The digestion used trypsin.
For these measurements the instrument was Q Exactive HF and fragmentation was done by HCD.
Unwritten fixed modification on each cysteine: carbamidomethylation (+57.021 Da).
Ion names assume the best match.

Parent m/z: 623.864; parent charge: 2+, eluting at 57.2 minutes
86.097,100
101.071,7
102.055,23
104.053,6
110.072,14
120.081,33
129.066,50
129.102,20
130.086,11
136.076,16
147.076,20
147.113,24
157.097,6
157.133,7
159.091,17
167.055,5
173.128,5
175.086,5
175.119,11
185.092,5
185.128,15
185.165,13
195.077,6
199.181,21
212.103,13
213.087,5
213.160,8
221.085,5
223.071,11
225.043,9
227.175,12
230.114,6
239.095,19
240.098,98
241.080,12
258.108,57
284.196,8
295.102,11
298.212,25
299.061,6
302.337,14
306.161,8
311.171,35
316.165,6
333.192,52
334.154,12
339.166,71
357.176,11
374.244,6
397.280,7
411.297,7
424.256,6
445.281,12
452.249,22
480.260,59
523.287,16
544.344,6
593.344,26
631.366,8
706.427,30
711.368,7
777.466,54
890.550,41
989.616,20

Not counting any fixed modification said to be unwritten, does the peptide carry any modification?
No modification to report.

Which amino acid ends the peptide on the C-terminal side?
Lysine, i.e. K.

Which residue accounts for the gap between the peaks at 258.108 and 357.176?
The gap amounts to 99.068; the matching residue is valine (V) at residue mass 99.068.

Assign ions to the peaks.
- y1 +K, 147.113
- y2 +W, 333.192
- y3 +F, 480.260
- y4 +I, 593.344
- y5 +L, 706.427
- y6 +A, 777.466
- y7 +L, 890.550
- y8 +V, 989.616
- b2 +EQ, 258.108
- b3 +V, 357.176
- y1-H2O, 129.102
- y1-NH3, 130.086
- y2-NH3, 316.165
- b2-H2O, 240.098
- b2-NH3, 241.080
- b3-H2O, 339.166
- b4-H2O, 452.249
- b5-H2O, 523.287
- a1, 102.055
- a2, 230.114
- internal-LA-CO, 157.133
- internal-LA, 185.128
- internal-VL-CO, 185.165
- internal-LI-CO, 199.181
- internal-VL, 213.160
- internal-LI, 227.175
- internal-VLA, 284.196
- internal-LAL, 298.212
- internal-FW-CO, 306.161
- internal-FW, 334.154
- internal-LIF, 374.244
- internal-VLAL, 397.280
- internal-LALI, 411.297
- internal-ALIF, 445.281
- imm L/I, 86.097
- imm Q, 101.071
- imm F, 120.081
- imm W, 159.091

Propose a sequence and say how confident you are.
EQVLALIFWK (almost certain)

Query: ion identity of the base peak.
m/z 86.097 corresponds to imm L/I, i.e. the immonium ion of leucine or isoleucine.

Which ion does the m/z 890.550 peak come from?
m/z 890.550, ion y7, the last 7 residues (LALIFWK), charge 1+.

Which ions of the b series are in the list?
b2 and b3.